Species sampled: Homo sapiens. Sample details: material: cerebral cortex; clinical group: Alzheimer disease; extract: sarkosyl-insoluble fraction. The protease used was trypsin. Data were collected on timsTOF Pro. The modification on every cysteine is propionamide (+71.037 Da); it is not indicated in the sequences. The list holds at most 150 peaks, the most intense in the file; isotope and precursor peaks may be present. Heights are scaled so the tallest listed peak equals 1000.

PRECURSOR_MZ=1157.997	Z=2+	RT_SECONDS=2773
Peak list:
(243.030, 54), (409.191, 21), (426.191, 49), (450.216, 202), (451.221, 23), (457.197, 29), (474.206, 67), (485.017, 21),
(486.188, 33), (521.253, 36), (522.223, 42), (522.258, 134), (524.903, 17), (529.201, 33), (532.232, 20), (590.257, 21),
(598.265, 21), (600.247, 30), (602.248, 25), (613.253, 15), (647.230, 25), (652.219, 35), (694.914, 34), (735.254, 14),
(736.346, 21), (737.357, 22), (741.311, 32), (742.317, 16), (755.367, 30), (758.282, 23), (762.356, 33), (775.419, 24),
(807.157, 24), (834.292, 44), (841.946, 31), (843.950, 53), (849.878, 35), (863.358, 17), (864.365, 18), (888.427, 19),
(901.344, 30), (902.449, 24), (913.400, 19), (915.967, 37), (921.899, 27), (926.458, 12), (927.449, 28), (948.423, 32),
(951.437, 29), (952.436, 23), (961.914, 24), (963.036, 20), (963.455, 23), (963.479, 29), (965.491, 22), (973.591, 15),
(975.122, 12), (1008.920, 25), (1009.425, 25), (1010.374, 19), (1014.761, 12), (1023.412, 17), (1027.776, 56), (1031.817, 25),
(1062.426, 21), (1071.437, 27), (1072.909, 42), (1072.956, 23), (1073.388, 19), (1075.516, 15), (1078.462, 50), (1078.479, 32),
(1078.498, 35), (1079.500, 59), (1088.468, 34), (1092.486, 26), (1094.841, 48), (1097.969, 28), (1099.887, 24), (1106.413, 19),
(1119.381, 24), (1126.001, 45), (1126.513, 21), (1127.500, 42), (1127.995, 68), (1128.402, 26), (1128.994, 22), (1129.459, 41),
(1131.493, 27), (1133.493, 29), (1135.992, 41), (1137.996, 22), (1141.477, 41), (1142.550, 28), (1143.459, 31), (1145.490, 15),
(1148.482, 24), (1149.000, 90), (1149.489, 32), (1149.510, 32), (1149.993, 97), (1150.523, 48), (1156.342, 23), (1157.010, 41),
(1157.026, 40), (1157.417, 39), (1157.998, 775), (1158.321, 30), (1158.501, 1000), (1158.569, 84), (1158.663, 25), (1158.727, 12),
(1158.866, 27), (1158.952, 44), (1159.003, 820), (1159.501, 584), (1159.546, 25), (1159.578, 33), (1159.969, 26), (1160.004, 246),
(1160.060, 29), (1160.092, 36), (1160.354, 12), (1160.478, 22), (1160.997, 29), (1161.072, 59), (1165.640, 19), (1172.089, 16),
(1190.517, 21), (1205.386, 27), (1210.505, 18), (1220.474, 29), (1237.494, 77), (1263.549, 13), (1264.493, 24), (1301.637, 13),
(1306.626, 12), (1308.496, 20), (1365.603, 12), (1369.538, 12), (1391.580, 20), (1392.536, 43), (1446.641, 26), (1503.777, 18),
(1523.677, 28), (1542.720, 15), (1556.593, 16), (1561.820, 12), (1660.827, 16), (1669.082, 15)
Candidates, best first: {"EGICGSCAM[+15.9949]NIN[+0.9840]GGNTLACTR": "possible"}
Neutral mass: 2313.979 Da
Annotated peaks: 450.216 y3 | 451.221 y3+i | 474.206 b4 | 521.253 y4 | 600.247 b6-H2O | 762.356 y14²⁺ | 863.358 b8 | 864.365 b8+i | 888.427 y8-H2O | 963.479 y9 | 1010.374 b9 | 1078.498 y10 | 1106.413 b10-H2O | 1126.001 prec-CH4SO²⁺ | 1126.513 prec-CH4SO²⁺+i | 1149.000 prec-H2O²⁺ | 1149.510 prec-H2O²⁺+i | 1157.998 prec²⁺ | 1158.501 prec²⁺+i | 1220.474 b11-NH3 | 1237.494 b11 | 1392.536 b13-NH3 | 1523.677 y14